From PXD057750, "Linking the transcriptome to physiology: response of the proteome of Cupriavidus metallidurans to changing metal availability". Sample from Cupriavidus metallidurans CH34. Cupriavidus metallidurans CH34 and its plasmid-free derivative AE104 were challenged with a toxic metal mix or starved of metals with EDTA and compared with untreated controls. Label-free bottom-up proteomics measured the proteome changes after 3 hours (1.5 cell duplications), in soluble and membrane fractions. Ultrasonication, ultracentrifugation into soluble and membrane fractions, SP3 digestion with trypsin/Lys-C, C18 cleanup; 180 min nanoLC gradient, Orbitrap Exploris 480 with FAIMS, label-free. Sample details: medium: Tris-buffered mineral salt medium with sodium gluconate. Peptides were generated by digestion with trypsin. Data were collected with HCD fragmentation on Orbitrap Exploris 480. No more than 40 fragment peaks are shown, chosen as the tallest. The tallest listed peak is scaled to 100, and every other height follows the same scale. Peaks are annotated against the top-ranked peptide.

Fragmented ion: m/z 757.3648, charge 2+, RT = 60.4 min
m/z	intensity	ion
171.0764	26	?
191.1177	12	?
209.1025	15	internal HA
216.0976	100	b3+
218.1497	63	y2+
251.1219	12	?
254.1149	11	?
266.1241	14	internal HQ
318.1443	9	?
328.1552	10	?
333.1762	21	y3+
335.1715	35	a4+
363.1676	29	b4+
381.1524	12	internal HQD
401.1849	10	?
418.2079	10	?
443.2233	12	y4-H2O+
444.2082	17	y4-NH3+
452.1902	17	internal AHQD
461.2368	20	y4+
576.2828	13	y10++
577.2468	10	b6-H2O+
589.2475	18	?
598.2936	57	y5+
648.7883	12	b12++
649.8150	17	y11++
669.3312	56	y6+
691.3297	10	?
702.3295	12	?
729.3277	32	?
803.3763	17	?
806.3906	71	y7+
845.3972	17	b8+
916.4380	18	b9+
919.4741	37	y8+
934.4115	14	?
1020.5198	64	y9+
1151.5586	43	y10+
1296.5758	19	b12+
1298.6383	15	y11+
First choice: SGAFMTLHAHQDAK
How sure: secure
Mods: none
Molecular formula: C65H100N20O20S
Theoretical neutral mass: 1512.7143 Da
Precursor mass error: +0.5 ppm
Explained intensity: 80%
Bonds covered: 10 of 13
Source protein: Copper chaperone PCu(A)C (Rmet_0137, Q1LS53)
Residues: 48-61
Species: Cupriavidus metallidurans
Precursor neutral mass: 1512.715 Da